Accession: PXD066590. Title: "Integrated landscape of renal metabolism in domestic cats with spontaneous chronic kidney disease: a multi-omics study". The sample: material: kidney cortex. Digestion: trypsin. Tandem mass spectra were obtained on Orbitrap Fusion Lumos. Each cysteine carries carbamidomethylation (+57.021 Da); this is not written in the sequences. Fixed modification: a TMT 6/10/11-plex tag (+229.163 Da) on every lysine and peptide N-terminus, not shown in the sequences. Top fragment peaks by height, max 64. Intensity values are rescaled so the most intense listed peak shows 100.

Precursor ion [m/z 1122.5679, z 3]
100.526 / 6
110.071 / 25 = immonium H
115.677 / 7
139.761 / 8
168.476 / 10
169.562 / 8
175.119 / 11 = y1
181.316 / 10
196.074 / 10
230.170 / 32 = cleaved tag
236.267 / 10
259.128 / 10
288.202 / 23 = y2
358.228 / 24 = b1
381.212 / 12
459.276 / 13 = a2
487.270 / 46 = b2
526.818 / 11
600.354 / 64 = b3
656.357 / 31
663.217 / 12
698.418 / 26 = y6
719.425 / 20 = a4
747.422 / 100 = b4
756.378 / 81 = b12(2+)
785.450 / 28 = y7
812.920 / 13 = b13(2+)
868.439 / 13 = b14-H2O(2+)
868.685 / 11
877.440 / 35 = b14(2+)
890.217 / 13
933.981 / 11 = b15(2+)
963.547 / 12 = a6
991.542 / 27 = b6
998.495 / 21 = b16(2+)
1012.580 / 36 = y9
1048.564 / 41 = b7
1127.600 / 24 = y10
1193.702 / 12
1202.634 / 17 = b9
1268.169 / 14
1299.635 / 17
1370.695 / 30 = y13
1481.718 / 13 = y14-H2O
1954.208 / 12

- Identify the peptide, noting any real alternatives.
  QELFPFGPGHGDLELEAGDDQVSPALELR (0.99)